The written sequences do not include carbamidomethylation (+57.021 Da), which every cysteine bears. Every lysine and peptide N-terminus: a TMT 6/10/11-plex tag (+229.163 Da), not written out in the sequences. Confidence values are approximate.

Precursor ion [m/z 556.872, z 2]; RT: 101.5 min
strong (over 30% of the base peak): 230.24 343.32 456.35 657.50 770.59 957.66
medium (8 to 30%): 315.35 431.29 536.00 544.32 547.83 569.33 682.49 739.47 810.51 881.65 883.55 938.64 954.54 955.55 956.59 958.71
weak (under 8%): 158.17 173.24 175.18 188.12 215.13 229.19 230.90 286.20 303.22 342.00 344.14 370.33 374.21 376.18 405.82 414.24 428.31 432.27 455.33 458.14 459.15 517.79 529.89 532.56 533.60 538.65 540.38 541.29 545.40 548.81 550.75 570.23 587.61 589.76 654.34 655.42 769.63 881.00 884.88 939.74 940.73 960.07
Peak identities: y_1 175.18, y_3 303.22, y_4 374.21, y_5 431.29, y_6 544.32, y_7 657.50, y_8 770.59, b_1 343.32, b_2 456.35, b_3 569.33, b_4 682.49, b_5 739.47, b_6 810.51, b_7 881.65, b_8 938.64, y_2-17 215.13, y_3-17 286.20, y_5-17 414.24, a_1 315.35, a_2 428.31, precursor-18^2+ 547.83, y_5 isotope 432.27, y_6 isotope 545.40, b_3 isotope 570.23, b_8 isotope 939.74
Leading candidate: IIIIGAAGR [secure, 99%]
Formula: C48[13C]4H94N13[15N]O12
Matched intensity: 66%
Bond coverage: 8 of 8
Protein match: Cobalamin synthesis protein P47K (PAPYR_6463, A0ABQ8UME8)
Location: 567-575

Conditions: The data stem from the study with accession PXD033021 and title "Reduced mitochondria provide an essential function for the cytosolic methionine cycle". The sample was obtained from Paratrimastix pyriformis. Protein digestion was performed with trypsin. Peptides were fragmented with CID and the spectra were recorded on Orbitrap Fusion. Expect fragment mass errors of up to 0.5 m/z.